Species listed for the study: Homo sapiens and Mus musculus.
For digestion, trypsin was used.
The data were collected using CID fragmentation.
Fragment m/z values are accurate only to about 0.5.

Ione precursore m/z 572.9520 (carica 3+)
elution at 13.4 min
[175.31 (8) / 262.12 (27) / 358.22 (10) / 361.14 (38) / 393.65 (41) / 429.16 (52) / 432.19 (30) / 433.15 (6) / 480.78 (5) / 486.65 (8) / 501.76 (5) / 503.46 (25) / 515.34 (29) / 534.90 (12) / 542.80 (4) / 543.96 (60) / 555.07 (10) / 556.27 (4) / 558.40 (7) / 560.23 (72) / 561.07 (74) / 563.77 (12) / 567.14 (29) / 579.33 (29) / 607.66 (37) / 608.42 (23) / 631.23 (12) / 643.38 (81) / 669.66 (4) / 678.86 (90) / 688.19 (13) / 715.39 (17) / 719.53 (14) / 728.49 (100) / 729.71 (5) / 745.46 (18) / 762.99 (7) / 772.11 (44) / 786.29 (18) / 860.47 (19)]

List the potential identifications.
[TMT6plex]-EGGGGGAAADGGAGAAVSR
How sure: firm, 99%

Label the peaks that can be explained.
y1 175.31; y2 262.12; b7^2 358.22; y3 361.14; b9^2 429.16; y4 432.19; y4 13C 433.15; b10^2 486.65; y12^2 501.76; y5 503.46; b11^2 515.34; b12-H2O^2 534.90; b12^2 543.96; y6 560.23; precursor-H2O^3 567.14; b13^2 579.33; b14^2 607.66; y7 631.23; b15^2 643.38; b16-H2O^2 669.66; b16^2 678.86; y8 688.19; b7 715.39; b17-H2O^2 719.53; b17^2 728.49; y9 745.46; b18-H2O^2 762.99; b18^2 772.11; b8 786.29; y10 860.47

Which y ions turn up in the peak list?
y1, y2, y3, y4, y5, y6, y7, y8, y9, y10 and y12.

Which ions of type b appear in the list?
b7, b8, b9, b10, b11, b12, b13, b14, b15, b16, b17 and b18.

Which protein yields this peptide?
Kinase suppressor of Ras 1 (Ksr1, Q61097, Mus musculus), residues 16 to 34.